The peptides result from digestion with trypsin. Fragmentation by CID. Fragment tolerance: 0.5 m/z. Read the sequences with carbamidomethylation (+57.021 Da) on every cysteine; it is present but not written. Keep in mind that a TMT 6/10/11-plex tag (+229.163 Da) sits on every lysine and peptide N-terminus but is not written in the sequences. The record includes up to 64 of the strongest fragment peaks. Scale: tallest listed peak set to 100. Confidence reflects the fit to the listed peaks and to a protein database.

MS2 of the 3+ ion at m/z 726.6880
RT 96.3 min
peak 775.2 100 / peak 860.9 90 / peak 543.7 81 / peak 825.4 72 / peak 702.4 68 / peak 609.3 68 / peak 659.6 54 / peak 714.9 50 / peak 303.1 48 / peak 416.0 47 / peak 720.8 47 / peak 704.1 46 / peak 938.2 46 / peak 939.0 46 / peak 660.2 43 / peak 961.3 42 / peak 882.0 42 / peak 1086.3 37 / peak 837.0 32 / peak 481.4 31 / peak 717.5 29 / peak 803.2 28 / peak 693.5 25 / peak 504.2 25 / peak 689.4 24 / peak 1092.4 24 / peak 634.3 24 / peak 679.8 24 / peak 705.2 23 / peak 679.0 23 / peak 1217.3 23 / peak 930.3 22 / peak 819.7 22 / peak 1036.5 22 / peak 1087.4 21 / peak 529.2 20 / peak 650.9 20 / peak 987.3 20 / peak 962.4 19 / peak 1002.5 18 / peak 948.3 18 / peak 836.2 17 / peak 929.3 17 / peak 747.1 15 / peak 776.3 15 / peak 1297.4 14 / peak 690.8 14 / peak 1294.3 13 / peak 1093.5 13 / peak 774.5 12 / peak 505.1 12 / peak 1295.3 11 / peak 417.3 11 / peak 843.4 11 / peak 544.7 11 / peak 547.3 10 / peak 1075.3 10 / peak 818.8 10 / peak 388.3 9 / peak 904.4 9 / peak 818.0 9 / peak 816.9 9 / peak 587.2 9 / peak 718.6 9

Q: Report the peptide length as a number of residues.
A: The peptide is 18 residues long.

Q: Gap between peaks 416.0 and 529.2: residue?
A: With a residue mass of 113.1, leucine or isoleucine (L/I) matches the gap of 113.2.

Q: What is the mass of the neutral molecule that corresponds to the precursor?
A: 2177.042 Da, from (m/z − 1.00728) × 3.

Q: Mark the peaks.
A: {"y(2)+": 303.1, "y(3)+": 416.0, "y(4)+": 529.2, "y(5)+": 689.4, "y(6)+": 803.2, "y(8)+": 961.3, "y(8)++": 481.4, "y(9)+": 1092.4, "y(12)++": 702.4, "b(5)+": 704.1, "b(6)+": 775.2, "b(8)+": 987.3, "b(9)+": 1086.3, "b(9)++": 543.7, "b(10)+": 1217.3, "b(10)++": 609.3, "b(11)++": 659.6, "b(14)++": 825.4, "b(15)++": 882.0, "b(16)++": 938.2, "b(17)++": 1002.5, "b(11)-H2O++": 650.9, "b(16)-H2O++": 929.3, "p-H2O+++": 720.8, "b(5)+ M+1": 705.2, "b(6)+ M+1": 776.3, "y(8)+ M+1": 962.4, "b(9)+ M+1": 1087.4, "y(9)+ M+1": 1093.5}

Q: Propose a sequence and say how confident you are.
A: GSNTDAPDVMTGNCLLQR 99%